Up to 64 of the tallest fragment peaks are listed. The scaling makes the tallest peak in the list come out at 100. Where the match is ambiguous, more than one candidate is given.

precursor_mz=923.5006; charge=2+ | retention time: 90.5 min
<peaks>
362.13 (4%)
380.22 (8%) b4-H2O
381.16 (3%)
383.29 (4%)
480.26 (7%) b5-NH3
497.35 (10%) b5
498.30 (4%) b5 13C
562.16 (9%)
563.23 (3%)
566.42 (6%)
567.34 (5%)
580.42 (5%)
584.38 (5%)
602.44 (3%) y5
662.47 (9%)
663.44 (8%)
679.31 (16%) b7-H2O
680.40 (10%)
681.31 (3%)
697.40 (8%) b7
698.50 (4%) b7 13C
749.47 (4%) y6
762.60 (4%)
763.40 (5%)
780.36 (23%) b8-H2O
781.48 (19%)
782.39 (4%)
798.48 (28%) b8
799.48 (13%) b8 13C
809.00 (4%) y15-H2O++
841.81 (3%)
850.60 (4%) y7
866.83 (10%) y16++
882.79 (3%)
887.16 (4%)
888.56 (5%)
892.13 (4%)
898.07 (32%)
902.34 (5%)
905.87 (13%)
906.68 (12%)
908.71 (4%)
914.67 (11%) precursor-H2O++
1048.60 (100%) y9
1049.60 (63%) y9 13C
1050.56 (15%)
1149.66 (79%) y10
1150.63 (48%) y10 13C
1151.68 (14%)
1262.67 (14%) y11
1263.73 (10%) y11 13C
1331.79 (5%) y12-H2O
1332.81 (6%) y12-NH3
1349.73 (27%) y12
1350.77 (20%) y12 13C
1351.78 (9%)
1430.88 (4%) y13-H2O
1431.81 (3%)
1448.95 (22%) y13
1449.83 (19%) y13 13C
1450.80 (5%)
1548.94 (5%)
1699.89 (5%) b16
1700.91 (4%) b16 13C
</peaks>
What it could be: {"NPSVVSLTPTTFNELVK": "almost certain"}
Chemical formula: C83H136N20O27; Precursor error: -0.9 ppm; Protein match: DnaJ homolog subfamily C member 10 (Dnajc10, Q498R3); Location: 555-571; Protein's organism: Rattus norvegicus; Measured neutral mass: 1844.987 Da

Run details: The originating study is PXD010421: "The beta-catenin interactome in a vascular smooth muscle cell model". The origin of the sample is Rattus norvegicus. Sample details: strain: A10 (ATCC CRL-1476); material: aortic vascular smooth muscle cells; medium: high glucose DMEM with 10% fetal bovine serum; treatment: rabbit serum control pull-down; extract: immunoprecipitate eluate. The sample was digested using trypsin. Note that the data were acquired on LTQ Orbitrap Elite with CID fragmentation. Expect fragment mass errors of up to 0.5 m/z.